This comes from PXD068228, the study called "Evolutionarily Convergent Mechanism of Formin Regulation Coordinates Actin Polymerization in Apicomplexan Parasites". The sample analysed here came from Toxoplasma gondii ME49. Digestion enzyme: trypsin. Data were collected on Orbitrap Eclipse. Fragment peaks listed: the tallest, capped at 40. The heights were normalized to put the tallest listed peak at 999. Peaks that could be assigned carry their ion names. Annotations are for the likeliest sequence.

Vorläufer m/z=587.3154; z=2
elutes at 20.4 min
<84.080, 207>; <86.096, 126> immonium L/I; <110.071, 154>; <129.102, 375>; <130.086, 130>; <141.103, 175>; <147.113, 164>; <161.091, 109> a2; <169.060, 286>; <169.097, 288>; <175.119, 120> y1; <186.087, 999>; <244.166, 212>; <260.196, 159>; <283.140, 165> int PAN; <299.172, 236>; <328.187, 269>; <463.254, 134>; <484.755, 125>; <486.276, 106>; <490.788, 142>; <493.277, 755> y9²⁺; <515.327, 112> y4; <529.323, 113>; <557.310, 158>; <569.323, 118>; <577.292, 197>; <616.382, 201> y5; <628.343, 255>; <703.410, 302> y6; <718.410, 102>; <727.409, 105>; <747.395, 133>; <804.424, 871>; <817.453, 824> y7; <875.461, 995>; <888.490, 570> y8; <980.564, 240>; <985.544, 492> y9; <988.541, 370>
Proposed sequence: TSPANSTVLQR (prob. 99%)
PTMs: none | Chemical formula: C48H84N16O18 | Calculated monoisotopic mass: 1172.6149 Da | Mass error: +1.1 ppm | Explained intensity: 33% | Bonds covered: 7 of 10 | Taxon: Toxoplasma gondii